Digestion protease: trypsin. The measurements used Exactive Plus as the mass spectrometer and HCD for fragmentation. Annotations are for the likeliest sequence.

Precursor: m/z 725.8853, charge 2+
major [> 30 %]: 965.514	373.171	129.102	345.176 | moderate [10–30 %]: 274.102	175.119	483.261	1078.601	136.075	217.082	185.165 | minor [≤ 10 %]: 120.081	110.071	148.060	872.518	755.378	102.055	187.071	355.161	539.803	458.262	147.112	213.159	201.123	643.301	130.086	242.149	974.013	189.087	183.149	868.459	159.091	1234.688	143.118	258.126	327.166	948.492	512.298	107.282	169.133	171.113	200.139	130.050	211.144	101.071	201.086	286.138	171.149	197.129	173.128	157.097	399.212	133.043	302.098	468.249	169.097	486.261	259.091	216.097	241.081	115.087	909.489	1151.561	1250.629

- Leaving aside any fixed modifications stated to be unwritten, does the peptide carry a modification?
  None to report.

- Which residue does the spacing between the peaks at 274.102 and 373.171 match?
  The match is valine (V): gap 99.069, residue mass 99.068.

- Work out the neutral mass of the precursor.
  From (m/z − 1.00728) × 2 we get 1449.756 Da.

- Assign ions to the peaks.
  y1 at 175.119, y3 at 399.212, y4 at 512.298, y6 at 755.378, y7 at 868.459, y8 at 965.514, y8^2 at 483.261, y9 at 1078.601, y9^2 at 539.803, y11 at 1234.688, b2 at 217.082, b3 at 274.102, b4 at 373.171, y8-NH3 at 948.492, b4-H2O at 355.161, b5-H2O at 468.249, a2 at 189.087, a4 at 345.176, int. GV-CO at 129.102, int. GV at 157.097, int. LS-CO at 173.128, int. IP-CO at 183.149, int. VI-CO at 185.165, int. EG at 187.071, int. LS at 201.123, int. IP at 211.144, int. VI at 213.159, int. EGV at 286.138, immonium E at 102.055, immonium H at 110.071

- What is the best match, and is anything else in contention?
  SEGVIPLNELSHR (firm)

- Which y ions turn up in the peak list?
  y1, y3, y4, y6, y7, y8, y9 and y11.

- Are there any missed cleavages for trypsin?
  Zero.

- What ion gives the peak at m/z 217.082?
  Peak at m/z 217.082, assigned b2: the first 2 residues (SE), charge 1+.

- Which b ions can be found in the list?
  b2, b3 and b4.